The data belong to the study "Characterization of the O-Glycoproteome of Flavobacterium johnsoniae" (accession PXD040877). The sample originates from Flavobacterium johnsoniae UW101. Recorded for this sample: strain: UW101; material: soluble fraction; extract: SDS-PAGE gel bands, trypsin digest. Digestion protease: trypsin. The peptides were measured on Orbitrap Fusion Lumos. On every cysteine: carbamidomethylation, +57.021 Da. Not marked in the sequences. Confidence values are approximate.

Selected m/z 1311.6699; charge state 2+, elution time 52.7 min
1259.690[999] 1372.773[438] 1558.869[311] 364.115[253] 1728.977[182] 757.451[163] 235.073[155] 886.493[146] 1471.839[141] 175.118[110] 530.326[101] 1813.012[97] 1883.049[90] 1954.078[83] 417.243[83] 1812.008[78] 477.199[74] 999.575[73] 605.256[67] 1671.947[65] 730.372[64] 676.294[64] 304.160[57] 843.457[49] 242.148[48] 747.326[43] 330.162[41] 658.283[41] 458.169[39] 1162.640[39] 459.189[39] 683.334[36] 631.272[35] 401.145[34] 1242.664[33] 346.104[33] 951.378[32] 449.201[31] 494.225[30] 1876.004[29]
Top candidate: M[Oxidation]SELQAAM[Oxidation]GLSVLPYIENIILER
Reliability: 99%
Elemental formula: C115H192N28O37S2
Monoisotopic mass: 2621.3445 Da
Backbone bonds with an ion: 20 of 22
Taxon: Flavobacterium johnsoniae
Observed mass: 2621.325 Da
Order taken from the database: M1-S2, N18-I19
Fragment matches: 175.118: y1; 235.073: b2; 242.148: int(LQ); 304.160: y2; 330.162: int(SEL); 346.104: b3-H2O; 364.115: b3; 417.243: y3; 449.201: a4; 459.189: b4-H2O; 477.199: b4; 530.326: y4; 605.256: b5; 658.283: b6-H2O; 676.294: b6; 683.334: b7-CH4SO; 730.372: int(PYIENI); 747.326: b7; 757.451: y6; 886.493: y7; 951.378: b9; 999.575: y8; 1162.640: y9; 1242.664: y10-NH3; 1259.690: y10; 1372.773: y11; 1471.839: y12; 1558.869: y13; 1671.947: y14; 1728.977: y15; 1812.008: y16-CH4SO; 1813.012: y16-CH4SO M+1; 1876.004: y16; 1883.049: y17-CH4SO; 1954.078: y18-CH4SO